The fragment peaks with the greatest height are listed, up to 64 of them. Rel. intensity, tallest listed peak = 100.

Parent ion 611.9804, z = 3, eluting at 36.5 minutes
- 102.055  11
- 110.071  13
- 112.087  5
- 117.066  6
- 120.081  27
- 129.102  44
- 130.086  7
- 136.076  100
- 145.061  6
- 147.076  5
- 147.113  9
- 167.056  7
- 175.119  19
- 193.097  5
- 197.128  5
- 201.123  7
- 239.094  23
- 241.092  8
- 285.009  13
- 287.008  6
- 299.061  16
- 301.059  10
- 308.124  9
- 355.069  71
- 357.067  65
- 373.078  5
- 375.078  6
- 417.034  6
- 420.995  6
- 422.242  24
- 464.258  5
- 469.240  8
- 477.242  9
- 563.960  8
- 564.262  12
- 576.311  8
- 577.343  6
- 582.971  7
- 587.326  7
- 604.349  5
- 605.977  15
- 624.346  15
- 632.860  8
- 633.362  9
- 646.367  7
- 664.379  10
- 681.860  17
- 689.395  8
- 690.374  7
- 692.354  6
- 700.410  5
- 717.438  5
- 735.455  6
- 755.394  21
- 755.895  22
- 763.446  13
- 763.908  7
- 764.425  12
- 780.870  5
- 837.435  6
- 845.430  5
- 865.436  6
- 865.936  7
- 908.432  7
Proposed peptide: SGYFDERYVLSSRVR (confidence 99%)
Modified residues: none | Molecular formula: C81H124N24O25 | Intensity explained: 42% | Bonds covered: 9 of 14 | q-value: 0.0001 | From protein: Creatine kinase U-type, mitochondrial (CKMT1A, P12532) | Location: 151-165 | Taxon: Homo sapiens | Precursor neutral mass: 1832.919 Da | Residues the ladder does not order: E6-V9, S11-R13
Peak labels: imm(E) 102.055, imm(R-NH3) 112.087, a2 117.066, imm(F) 120.081, imm(Y) 136.076, b2 145.061, y1 175.119, b3 308.124, y13+++ 563.960, y14+++ 582.971, y5-NH3 587.326, y5 604.349, precursor-H2O+++ 605.977, y10-NH3++ 624.346, y10++ 632.860, y10++ isotope 633.362, y11-NH3++ 681.860, y11++ 690.374, y6-NH3 700.410, y6 717.438, y12-NH3++ 755.394, y12-NH3++ isotope 755.895, y12++ 763.908, b13++ 780.870, y14-NH3++ 865.436, y14-NH3++ isotope 865.936

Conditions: The sample was prepared from Homo sapiens. Digest: trypsin. Acquisition details: instrument Orbitrap Exploris 240, fragmentation HCD.